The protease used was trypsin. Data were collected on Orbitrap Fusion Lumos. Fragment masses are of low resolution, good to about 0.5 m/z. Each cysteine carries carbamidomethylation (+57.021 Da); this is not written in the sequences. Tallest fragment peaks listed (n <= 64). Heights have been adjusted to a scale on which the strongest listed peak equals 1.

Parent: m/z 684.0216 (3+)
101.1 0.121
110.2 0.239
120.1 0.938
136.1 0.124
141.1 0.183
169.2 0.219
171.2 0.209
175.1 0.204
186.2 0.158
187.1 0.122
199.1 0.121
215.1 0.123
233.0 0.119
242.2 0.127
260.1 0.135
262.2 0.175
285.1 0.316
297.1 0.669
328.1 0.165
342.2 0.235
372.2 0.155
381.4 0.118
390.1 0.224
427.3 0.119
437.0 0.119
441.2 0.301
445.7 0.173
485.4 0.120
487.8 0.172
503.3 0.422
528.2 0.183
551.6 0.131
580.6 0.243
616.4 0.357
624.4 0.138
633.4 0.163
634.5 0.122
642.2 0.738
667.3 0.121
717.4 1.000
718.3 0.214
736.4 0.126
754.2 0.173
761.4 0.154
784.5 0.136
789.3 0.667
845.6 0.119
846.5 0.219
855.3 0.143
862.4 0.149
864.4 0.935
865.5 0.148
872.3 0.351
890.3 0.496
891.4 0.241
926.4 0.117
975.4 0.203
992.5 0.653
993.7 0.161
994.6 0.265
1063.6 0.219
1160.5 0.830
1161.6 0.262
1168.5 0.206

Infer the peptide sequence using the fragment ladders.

From precursor m/z 684.0216 and charge 3+, the neutral mass comes to 2049.043 Da.

y series, reading in from the C-terminus, initial value water plus a proton (19.018):
y1 175.1: +156.1 = R
y2 262.2: +87.1 = S
y3 390.1: +127.9 = K/Q
y4 503.3: +113.2 = L/I
y5 616.4: +113.1 = L/I
y6 717.4: +101.0 = T
y7 864.4: +147.0 = F
y8 992.5: +128.1 = K/Q
y9 1063.6: +71.1 = A
y10 1160.5: +96.9 = P
From the last y ion to the whole peptide (MH+): 889.6 = an open gap

b ladder, starting at 1.007 for a proton, read from the N-terminus:
b2 285.1: +284.1 = possibly F + H, or H + M(+15.99), or K/Q + R (order not shown)
b3 342.2: +57.1 = G
b4 441.2: +99.0 = V
b5 528.2: +87.0 = S
b6 642.2: +114.0 = N
b7 789.3: +147.1 = F
b8 890.3: +101.0 = T

Putting the steps together: (284.1 Da)GVSNFTPA(K/Q)FTLL(K/Q)SR. This is not a full sequence. Mass does not tell L from I, so L stands for either.

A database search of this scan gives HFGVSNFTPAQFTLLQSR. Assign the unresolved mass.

The gap of 284.1 is HF, calculated 284.127.
Peptide mass: 2049.043 Da (calculated).

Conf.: 0.99
Identified fragments: 175.1 [y1]; 262.2 [y2]; 390.1 [y3]; 503.3 [y4]; 616.4 [y5]; 717.4 [y6]; 864.4 [y7]; 992.5 [y8]; 1063.6 [y9]; 1160.5 [y10]; 285.1 [b2]; 342.2 [b3]; 441.2 [b4]; 528.2 [b5]; 642.2 [b6]; 789.3 [b7]; 890.3 [b8]; 445.7 [b8++]; 667.3 [b12++]; 372.2 [y3-H2O]; 872.3 [b8-H2O]; 862.4 [a8]; 120.1 [F immonium]; 718.3 [y6 M+1]; 865.5 [y7 M+1]; 891.4 [b8 M+1]; 993.7 [y8 M+1]; 1161.6 [y10 M+1]